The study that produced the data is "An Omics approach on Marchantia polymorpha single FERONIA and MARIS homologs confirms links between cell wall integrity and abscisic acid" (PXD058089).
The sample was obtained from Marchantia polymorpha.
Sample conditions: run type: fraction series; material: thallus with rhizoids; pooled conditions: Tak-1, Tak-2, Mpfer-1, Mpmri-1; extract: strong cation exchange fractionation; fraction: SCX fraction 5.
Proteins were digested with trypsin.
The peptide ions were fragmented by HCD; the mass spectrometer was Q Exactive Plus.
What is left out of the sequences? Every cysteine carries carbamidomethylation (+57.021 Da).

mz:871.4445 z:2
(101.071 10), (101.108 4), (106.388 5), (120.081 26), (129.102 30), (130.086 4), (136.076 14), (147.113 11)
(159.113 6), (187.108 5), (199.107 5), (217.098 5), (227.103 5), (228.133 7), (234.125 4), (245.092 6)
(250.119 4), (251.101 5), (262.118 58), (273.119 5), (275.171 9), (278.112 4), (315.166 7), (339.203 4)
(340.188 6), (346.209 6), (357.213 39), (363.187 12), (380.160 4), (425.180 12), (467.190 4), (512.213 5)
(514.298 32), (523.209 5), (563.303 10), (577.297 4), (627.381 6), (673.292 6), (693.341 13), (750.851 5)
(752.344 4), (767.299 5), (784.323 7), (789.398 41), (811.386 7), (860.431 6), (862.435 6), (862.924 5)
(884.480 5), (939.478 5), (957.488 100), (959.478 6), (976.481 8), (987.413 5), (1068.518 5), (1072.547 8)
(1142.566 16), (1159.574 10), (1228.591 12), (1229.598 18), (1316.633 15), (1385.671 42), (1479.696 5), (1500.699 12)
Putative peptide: KIDPESGMEQLPAAGAK
Confidence: near certain, 99%
Modified residues: none | Molecular formula: C74H124N20O26S | Calculated mass: 1740.8716 Da | Error: +1.6 ppm | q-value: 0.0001 | Neutral mass: 1740.874 Da
Fragment annotation: y1 +K 147.11, y3 +GA 275.17, y4 +A 346.21, y6 +PA 514.30, y7 +L 627.38, y9 +EQ 884.48, y11 +GM 1072.55, y12 +S 1159.57, y14 +PE 1385.67, y14^2 693.34, y15 +D 1500.70, y15^2 750.85, b3 +KID 357.21, b11 1228.59, y1-18 129.10, y1-17 130.09, b3-18 339.20, b3-17 340.19, a1 101.11, precursor-18^2 862.44, precursor-17^2 862.92, imm(Q) 101.07
Probably mixed in: FNYSSGQPAPESITDK (2+, m/z 870.91): b2 262.12, y3 363.19, b3 425.18, b4 512.21, y5 563.30, b7 784.32, y7 789.40, y8 860.43, y9 957.49, y11 1142.57, y12 1229.60, y13 1316.63, y14 1479.70